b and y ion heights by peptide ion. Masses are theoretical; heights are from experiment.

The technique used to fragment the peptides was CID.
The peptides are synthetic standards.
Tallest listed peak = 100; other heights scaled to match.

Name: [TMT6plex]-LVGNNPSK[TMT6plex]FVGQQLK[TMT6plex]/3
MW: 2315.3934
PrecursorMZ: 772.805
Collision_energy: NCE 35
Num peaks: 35
343.254 27 b1
376.276 32 y1
442.323 23 b2
489.360 18 y2
499.344 8 b3
613.387 10 b4
617.418 23 y3
634.890 56 b8^2+
703.450 15 y8^2+
708.424 76 b9^2+
727.430 34 b5
745.477 24 y4
746.966 5 y9^2+
757.958 93 b10^2+
786.469 23 b11^2+
795.493 65 y10^2+
802.498 100 y5
824.483 2 b6
850.498 38 b12^2+
852.514 13 y11^2+
901.567 32 y6
909.536 16 y12^2+
911.515 6 b7
914.528 47 b13^2+
938.046 79 y13^2+
971.070 37 b14^2+
987.580 85 y14^2+
1048.635 23 y7
1268.773 3 b8
1405.893 2 y8
1415.841 1 b9
1514.910 2 b10
1589.978 3 y10
1818.064 1 y12
1828.048 2 b13

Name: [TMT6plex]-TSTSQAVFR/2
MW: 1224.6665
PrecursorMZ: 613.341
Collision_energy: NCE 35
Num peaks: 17
175.119 15 y1
322.187 53 y2
331.218 21 b1
418.250 13 b2
421.256 30 y3
448.235 5 y8^2+
492.293 13 y4
519.298 16 b3
606.330 17 b4
620.352 5 y5
707.383 22 y6
734.388 38 b5
805.425 87 b6
808.431 24 y7
895.463 58 y8
904.494 100 b7
1051.562 59 b8

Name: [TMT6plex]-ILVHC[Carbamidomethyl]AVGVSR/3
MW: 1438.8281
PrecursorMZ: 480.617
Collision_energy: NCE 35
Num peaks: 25
175.119 5 y1
262.151 4 y2
294.677 1 y6^2+
343.254 9 b1
346.736 57 b4^2+
361.219 8 y3
374.692 19 y7^2+
418.241 78 y4
426.752 91 b5^2+
443.222 44 y8^2+
456.338 21 b2
462.270 88 b6^2+
492.756 3 y9^2+
511.805 43 b7^2+
517.309 72 y5
540.315 24 b8^2+
549.298 5 y10^2+
555.407 100 b3
588.346 77 y6
589.849 41 b9^2+
633.366 11 b10^2+
692.466 38 b4
748.377 85 y7
852.496 2 b5
885.436 2 y8

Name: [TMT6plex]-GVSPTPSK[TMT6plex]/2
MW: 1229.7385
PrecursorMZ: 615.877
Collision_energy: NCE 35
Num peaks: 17
287.192 40 b1
331.208 4 y4^2+
376.276 38 y1
386.260 74 b2
423.250 4 y6^2+
463.308 9 y2
472.784 28 y7^2+
473.292 96 b3
560.361 96 y3
570.345 21 b4
661.408 13 y4
671.393 47 b5
758.461 100 y5
768.445 2 b6
845.493 83 y6
855.477 11 b7
944.561 11 y7

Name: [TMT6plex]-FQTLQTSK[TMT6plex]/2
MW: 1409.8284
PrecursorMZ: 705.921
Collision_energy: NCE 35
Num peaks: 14
376.276 47 y1
377.239 75 b1
463.308 59 y2
505.297 83 b2
564.355 98 y3
606.345 85 b3
692.414 82 y4
719.429 49 b4
805.498 77 y5
847.488 79 b5
906.546 100 y6
948.535 33 b6
1034.604 78 y7
1035.567 47 b7

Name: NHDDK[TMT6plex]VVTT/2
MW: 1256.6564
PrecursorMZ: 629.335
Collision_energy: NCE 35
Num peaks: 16
221.113 1 y2
252.109 8 b2
367.136 3 b3
420.214 5 b5^2+
469.748 37 b6^2+
482.163 4 b4
503.785 1 y7^2+
519.282 100 b7^2+
569.806 54 b8^2+
572.314 9 y8^2+
776.508 4 y5
839.421 1 b5
891.535 6 y6
938.489 3 b6
1006.562 12 y7
1037.558 2 b7

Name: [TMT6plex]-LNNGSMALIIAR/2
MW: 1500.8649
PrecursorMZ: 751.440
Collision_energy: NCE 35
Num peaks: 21
246.156 2 y2
343.254 36 b1
359.240 16 y3
457.297 19 b2
472.324 9 y4
571.340 22 b3
585.408 7 y5
628.362 12 b4
656.445 16 y6
715.394 25 b5
787.486 13 y7
846.434 22 b6
874.518 15 y8
917.471 79 b7
931.539 34 y9
1030.555 86 b8
1045.582 34 y10
1143.639 68 b9
1159.625 100 y11
1256.723 23 b10
1327.760 33 b11

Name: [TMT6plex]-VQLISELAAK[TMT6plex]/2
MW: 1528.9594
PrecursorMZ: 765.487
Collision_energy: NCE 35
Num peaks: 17
329.239 32 b1
376.276 34 y1
447.313 42 y2
457.297 54 b2
518.350 43 y3
570.381 66 b3
631.434 47 y4
683.465 68 b4
770.497 15 b5
847.509 100 y6
899.540 44 b6
960.593 57 y7
1012.624 40 b7
1073.677 34 y8
1083.661 44 b8
1154.698 26 b9
1201.735 50 y9

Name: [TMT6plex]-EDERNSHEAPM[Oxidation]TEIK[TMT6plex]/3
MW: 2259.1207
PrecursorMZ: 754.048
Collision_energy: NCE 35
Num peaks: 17
376.276 29 y1
474.240 100 b2
482.273 14 y6^2+
489.360 43 y2
549.262 29 b7^2+
613.784 86 b8^2+
618.402 29 y3
649.302 86 b9^2+
697.829 14 b10^2+
719.450 29 y4
829.430 14 y12^2+
886.391 14 b13^2+
893.951 100 y13^2+
942.933 14 b14^2+
963.538 29 y6
1034.575 29 y7
1297.597 29 b9

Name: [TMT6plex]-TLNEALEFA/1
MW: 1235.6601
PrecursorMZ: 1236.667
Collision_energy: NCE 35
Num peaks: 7
444.302 4 b2
558.345 8 b3
687.387 28 b4
758.425 39 b5
871.509 45 b6
1000.551 100 b7
1147.620 58 b8

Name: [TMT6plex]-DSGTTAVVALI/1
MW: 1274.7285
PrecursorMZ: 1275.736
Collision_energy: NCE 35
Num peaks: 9
432.229 2 b2
489.251 1 b3
590.298 4 b4
691.346 8 b5
762.383 33 b6
861.452 71 b7
960.520 86 b8
1031.557 100 b9
1144.641 99 b10

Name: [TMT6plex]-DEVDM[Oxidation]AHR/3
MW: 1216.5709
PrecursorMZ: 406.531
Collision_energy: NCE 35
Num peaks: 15
156.593 36 y2^2+
175.119 27 y1
265.629 73 y4^2+
312.178 82 y2
323.142 64 y5^2+
345.197 36 b1
372.677 45 y6^2+
383.215 100 y3
437.198 18 y7^2+
474.240 91 b2
522.237 36 b7^2+
530.250 18 y4
573.308 55 b3
645.277 27 y5
688.335 64 b4

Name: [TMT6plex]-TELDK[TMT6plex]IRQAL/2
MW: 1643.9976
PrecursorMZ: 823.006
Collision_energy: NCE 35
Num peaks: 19
331.218 5 b1
479.324 46 y6^2+
487.299 8 y4
523.318 3 b5^2+
536.837 2 y7^2+
573.345 7 b3
579.860 6 b6^2+
593.379 7 y8^2+
600.383 6 y5
657.901 37 y9^2+
688.371 100 b4
721.940 10 b8^2+
757.459 19 b9^2+
957.641 97 y6
1045.629 7 b5
1072.668 12 y7
1158.714 7 b6
1185.752 15 y8
1314.794 9 y9

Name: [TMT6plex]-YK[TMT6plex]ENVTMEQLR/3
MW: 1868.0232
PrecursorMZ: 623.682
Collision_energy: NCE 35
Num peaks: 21
288.203 3 y2
375.749 17 b2^2+
393.234 14 b1
416.262 41 y3
440.271 72 b3^2+
497.292 97 b4^2+
545.304 10 y4
546.826 76 b5^2+
560.277 3 y9^2+
597.350 90 b6^2+
662.870 38 b7^2+
676.345 24 y5
727.392 100 b8^2+
738.906 45 y10^2+
777.392 79 y6
791.421 97 b9^2+
847.963 62 b10^2+
876.461 17 y7
990.504 24 y8
1092.645 3 b5
1119.546 7 y9